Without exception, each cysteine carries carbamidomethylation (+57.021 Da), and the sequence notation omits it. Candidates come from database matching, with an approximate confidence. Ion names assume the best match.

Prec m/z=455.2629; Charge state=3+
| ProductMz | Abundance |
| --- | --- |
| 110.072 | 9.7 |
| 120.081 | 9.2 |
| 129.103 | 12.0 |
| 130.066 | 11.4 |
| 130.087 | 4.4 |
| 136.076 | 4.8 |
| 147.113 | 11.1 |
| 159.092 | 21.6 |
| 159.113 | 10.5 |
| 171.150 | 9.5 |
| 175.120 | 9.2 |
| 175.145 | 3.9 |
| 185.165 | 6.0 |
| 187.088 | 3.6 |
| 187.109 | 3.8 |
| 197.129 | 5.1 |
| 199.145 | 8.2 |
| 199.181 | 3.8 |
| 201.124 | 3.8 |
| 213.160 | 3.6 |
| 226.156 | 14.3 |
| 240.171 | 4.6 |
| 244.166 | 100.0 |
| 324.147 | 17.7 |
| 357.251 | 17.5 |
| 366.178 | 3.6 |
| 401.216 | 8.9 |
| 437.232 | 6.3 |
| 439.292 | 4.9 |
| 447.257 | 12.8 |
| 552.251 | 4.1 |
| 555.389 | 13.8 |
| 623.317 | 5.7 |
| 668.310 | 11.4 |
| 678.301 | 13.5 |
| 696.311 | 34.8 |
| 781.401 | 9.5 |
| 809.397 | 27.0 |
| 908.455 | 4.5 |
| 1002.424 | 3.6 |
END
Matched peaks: y2+ = 244.166, b6+ = 696.311, b7+ = 809.397, imm W = 159.092, b2+ = 324.147, y3+ = 357.251, y2-H2O+ = 226.156, y5+ = 555.389, b6-H2O+ = 678.301, y1-H2O+ = 129.103, y1+ = 147.113, imm H = 110.072, VV-CO internal = 171.150, a7+ = 781.401, VV internal = 199.145, b3+ = 437.232, LV-CO internal = 185.165, y4-NH3+ = 439.292, y1-NH3+ = 130.087, HLD internal = 366.178, LV internal = 213.160
What it could be: {"WHLDSGLVVIPK": "confident"}
Precursor error: +0.7 ppm; Matched intensity: 74%; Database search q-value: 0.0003; Precursor neutral mass: 1362.767 Da; Stretches of unproven order: W1-H2, D4-G6

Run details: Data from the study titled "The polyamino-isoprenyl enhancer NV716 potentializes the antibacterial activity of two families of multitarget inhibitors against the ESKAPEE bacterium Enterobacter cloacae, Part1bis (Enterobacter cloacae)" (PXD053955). Organism(s): Enterobacter cloacae. Sample details: strain: ATCC 23355; material: cell lysate; extract: streptavidin enrichment of click-labelled proteins. The digesting enzyme was trypsin. Source instrument: Q Exactive Plus. Fragment peaks have been charge-reduced to 1+ wherever their charge could be determined.